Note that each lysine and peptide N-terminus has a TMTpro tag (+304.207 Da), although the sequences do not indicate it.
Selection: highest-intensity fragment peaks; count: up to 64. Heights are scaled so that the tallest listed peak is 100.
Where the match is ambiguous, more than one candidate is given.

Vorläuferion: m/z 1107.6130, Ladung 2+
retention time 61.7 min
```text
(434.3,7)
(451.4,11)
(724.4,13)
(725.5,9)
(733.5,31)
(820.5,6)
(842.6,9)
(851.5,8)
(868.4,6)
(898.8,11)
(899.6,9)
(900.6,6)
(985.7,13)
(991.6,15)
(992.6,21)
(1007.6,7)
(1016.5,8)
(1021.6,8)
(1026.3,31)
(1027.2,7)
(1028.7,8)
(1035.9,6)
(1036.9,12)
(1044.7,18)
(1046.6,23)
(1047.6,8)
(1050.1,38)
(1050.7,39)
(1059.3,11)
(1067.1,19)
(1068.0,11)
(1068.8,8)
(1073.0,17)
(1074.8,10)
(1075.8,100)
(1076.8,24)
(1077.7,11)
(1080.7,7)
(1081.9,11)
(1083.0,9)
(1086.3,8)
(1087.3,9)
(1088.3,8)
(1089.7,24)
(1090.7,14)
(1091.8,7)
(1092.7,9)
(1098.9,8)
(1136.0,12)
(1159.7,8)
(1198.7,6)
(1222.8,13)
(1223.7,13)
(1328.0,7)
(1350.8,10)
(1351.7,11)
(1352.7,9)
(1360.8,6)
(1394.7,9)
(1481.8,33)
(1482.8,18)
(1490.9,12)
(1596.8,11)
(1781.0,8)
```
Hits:
  EAIDSPVSFLALHNQIR, 0.90
Modifications: only the fixed ones | Chemical formula: C93[13C]7H161N25[15N]2O29 | From protein: Regulator of nonsense transcripts 1 (UPF1, Q92900) | Residues: 561-577
Peak annotations:
- b1, 434.3
- b4, 733.5
- b5, 820.5
- y7, 851.5
- b7, 1016.5
- parent-H2O++, 1098.9
- y10, 1198.7
- y12, 1394.7
- y13, 1481.8
- y13 isotope, 1482.8
- y14, 1596.8
- y16, 1781.0

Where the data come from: The sample originates from Homo sapiens. The sample: strain: HEK293T; material: cultured cells; extract: AHA-labelled newly synthesized proteins, streptavidin enrichment. The digesting enzyme was trypsin. Instrument: Orbitrap Fusion Lumos (fragmentation by CID). Fragments were measured at unit resolution, so match them within 0.5 m/z.